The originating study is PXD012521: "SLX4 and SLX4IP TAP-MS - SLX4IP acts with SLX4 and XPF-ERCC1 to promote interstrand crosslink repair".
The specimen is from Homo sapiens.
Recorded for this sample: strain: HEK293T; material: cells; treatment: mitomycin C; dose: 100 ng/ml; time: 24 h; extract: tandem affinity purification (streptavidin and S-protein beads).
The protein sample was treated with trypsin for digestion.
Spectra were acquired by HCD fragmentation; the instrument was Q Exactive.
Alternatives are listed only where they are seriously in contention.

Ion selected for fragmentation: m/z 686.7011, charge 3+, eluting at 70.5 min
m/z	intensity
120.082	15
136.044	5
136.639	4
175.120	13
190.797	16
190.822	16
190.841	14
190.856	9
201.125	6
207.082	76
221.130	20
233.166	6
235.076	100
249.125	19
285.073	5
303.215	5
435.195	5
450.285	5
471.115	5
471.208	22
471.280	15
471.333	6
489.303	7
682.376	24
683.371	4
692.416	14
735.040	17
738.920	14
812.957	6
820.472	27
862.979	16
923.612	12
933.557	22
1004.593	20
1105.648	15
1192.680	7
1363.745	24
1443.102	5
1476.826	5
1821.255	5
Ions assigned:
y1	175.120
y2	303.215
y3	450.285
y5	692.416
y6	820.472
y7	933.557
y8	1004.593
y9	1105.648
y10	1192.680
y12	1363.745
y12^2	682.376
y13	1476.826
y13^2	738.920
y15^2	862.979
b2	235.076
b4	435.195
a1	136.044
a2	207.082
int VT	201.125
int TF-CO	221.130
int TF	249.125
imm F	120.082
Peptide: M(diox)AVTFIGNSTAIQELFKR
Reliability: highly likely, 85%
Lower-ranked matches: none found
Chemical formula: C91H148N24O28S; Calculated mass: 2057.0616 Da; Intensity explained: 72%; Cleavages seen: 14 of 17; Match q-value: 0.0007; Protein's organism: Homo sapiens; Measured neutral mass: 2057.081 Da